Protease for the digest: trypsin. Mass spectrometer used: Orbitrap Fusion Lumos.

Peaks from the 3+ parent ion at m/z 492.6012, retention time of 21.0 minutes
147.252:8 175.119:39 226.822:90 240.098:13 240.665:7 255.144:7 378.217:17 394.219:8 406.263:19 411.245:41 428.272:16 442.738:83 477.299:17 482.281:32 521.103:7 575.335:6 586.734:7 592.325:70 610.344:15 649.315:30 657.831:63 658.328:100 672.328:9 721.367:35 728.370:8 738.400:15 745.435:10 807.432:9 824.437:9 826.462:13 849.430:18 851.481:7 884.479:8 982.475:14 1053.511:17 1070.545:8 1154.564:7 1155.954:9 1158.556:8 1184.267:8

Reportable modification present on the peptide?
Affirmative: a TMTpro tag on the N-terminus.

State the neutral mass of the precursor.
The value is 1474.782 Da, the product of (m/z − 1.00728) and 3.

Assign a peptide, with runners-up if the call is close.
(+304.21)-TADEQQAPRR (0.99)

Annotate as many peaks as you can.
- 175.119: y1
- 378.217: y6++
- 406.263: b1
- 411.245: y3-NH3
- 428.272: y3
- 442.738: y7++
- 477.299: b2
- 482.281: y4-NH3
- 592.325: b3
- 610.344: y5-NH3
- 721.367: b4
- 738.400: y6-NH3
- 849.430: b5
- 982.475: y8-NH3
- 1053.511: y9-NH3

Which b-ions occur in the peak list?
b1, b2, b3, b4 and b5.